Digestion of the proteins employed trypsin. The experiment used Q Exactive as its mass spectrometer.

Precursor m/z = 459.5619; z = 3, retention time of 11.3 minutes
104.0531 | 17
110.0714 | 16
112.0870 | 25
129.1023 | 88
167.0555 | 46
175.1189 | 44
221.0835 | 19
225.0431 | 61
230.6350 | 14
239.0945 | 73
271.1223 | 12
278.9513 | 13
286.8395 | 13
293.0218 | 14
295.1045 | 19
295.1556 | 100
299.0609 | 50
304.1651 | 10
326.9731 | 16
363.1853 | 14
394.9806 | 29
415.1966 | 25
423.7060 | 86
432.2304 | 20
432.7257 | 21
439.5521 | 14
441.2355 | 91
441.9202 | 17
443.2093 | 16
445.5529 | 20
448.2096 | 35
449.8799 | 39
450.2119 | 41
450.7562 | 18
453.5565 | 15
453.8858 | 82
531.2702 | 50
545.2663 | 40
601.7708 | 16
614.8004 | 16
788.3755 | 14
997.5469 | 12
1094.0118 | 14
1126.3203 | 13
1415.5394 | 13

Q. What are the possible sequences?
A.
  MRKDQEERER (confidence 99%)

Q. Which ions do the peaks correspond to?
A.
104.05  immonium M
112.09  immonium R-NH3
175.12  y1
230.64  y3 2+
271.12  b2-NH3
295.16  y4 2+
304.17  y2
415.20  y6-NH3 2+
423.71  y6 2+
453.56  p-H2O 3+
453.89  p-NH3 3+
531.27  b4
545.27  y8 2+
614.80  y9-NH3 2+
788.38  b6

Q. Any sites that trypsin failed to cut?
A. 3, namely after R2, K3 and R8.